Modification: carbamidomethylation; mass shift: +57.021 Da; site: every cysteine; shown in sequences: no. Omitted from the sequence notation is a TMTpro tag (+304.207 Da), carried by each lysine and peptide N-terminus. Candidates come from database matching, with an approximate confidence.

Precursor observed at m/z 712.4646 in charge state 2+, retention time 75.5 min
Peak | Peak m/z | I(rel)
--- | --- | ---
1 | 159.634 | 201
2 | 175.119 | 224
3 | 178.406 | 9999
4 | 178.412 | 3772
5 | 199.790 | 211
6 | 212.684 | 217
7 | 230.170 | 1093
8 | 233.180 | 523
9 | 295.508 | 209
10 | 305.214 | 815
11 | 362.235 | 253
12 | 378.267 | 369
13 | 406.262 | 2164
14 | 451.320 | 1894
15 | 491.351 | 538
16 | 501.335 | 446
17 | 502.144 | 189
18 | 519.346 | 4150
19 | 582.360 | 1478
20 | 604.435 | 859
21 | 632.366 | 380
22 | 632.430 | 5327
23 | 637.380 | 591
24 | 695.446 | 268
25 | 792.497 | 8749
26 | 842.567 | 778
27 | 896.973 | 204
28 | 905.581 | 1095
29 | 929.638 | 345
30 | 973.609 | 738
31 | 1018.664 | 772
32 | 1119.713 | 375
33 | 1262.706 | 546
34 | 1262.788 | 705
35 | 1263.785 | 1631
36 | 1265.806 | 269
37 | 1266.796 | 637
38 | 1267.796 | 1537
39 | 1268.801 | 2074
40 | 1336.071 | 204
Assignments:
  451.320 y1
  582.360 y2
  695.446 y3
  792.497 y4
  905.581 y5
  1018.664 y6
  406.262 b1
  519.346 b2
  632.430 b3
  842.567 b5
  973.609 b6
  501.335 b2-18
  378.267 a1
  491.351 a2
  604.435 a3
  305.214 intact tag
Interpretation: TIIPLMK
Est. probability: 0.99
Modifications: only the fixed ones; Error: +1.2 ppm; Cleavages seen: 6 of 6; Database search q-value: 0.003; Taxon: Homo sapiens; Observed mass: 1422.915 Da; Specificity: one end was not made by the enzyme; Order not fixed by the main ion series: none

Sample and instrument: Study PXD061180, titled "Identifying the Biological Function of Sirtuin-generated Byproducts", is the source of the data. Sample: Homo sapiens. Conditions of this sample: strain: HCT116; material: cell lysate; extract: soluble fraction after 48-58 °C heat gradient; multiplexed treatments: water control, O-acetyl-ADP-ribose, ADP-ribose, nicotinamide, NAD, AMP (1 mM each). Cleavage enzyme: trypsin. Measured on Orbitrap Fusion Lumos (HCD).